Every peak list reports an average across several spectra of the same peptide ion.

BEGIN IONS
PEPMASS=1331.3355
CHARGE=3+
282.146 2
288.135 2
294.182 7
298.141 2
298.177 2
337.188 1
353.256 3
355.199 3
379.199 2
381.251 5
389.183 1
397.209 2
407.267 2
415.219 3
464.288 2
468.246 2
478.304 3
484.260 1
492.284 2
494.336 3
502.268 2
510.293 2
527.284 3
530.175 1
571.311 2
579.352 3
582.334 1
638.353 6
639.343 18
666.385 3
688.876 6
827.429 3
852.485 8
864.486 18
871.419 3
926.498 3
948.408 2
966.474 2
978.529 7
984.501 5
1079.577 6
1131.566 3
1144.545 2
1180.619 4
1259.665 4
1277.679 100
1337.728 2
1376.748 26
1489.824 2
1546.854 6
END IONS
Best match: C(+39.99)GVLSEDDTFGTITIAEPIGIIC(+57.02)GIVPTTNPTSTAIFK (confidence 90%)
Bonds covered: 13 of 37
Protein: Bifunctional aldehyde-alcohol dehydrogenase AdhE (adhE, P0A9Q7)
Position in protein: 86-123
Stretches of unproven order: C1-C23, P31-T32, F37-K38
Fragment matches:
y2	294.182
internal-AEP	298.141
internal-VPT	298.177
internal-PIGI	381.251
internal-EPIG	397.209
y3	407.267
internal-TIAE	415.219
y4	478.304
internal-PIGII	494.336
internal-PTSTAI	571.311
y5	579.352
y12^2+	639.343
y6	666.385
y13^2+	688.876
y8	864.486
y9	978.529
y10	1079.577
y11	1180.619
y12-H2O	1259.665
y12	1277.679
y13	1376.748
y14	1489.824
y15	1546.854

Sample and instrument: The sample was prepared from Escherichia coli. Ion dissociation was performed by HCD.